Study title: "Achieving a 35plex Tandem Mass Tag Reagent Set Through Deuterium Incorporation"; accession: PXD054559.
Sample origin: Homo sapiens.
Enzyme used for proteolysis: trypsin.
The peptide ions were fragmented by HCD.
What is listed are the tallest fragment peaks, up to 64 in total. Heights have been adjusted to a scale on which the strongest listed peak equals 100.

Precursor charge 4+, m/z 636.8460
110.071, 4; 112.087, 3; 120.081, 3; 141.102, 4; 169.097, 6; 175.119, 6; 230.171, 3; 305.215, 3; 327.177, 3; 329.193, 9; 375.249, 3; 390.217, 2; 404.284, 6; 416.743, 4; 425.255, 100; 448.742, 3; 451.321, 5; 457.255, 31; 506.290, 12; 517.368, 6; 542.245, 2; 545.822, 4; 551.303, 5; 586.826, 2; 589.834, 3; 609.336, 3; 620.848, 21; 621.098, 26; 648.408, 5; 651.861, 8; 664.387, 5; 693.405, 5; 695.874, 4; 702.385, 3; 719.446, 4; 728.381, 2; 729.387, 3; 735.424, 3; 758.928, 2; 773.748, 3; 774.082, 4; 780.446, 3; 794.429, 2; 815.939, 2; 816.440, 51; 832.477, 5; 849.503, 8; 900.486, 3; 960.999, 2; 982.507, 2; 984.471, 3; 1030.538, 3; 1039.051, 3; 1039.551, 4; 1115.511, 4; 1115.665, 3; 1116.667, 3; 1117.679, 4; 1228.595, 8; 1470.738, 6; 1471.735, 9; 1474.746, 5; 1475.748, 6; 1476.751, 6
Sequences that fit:
1. [TMTpro]-VLMATNRPDTLDPALM[Oxidation]RPGR (secure)
Modifications: a TMTpro tag on the N-terminus and oxidation on M16; Chemical formula: C102[13C]7H187N31[15N]2O32S2; Matched intensity: 54%; Cleavages seen: 13 of 19; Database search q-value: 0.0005; From protein: 26S proteasome regulatory subunit 7 (PSMC2, P35998); Residues: 317-336; Taxon: Homo sapiens; Neutral mass: 2543.355 Da; Order not fixed by the main ion series: T5-R7, P8-D9, P13-A14, L15-M16, P18-G19
Ions assigned:
425.26: y8-CH4SO 2+
457.26: y8 2+
621.10: parent-CH4SO 4+ iso1
620.85: parent-CH4SO 4+
329.19: y3
849.50: y8-CH4SO
651.86: b9 2+
517.37: b2
175.12: y1
404.28: b1
648.41: b3
545.82: b7 2+
719.45: b4
702.39: b10 2+
900.49: b14 2+
305.22: intact tag
112.09: immonium R-NH3
448.74: y8-NH3 2+
1030.54: b16 2+
758.93: b11 2+
728.38: y6-NH3
542.25: int PDTLD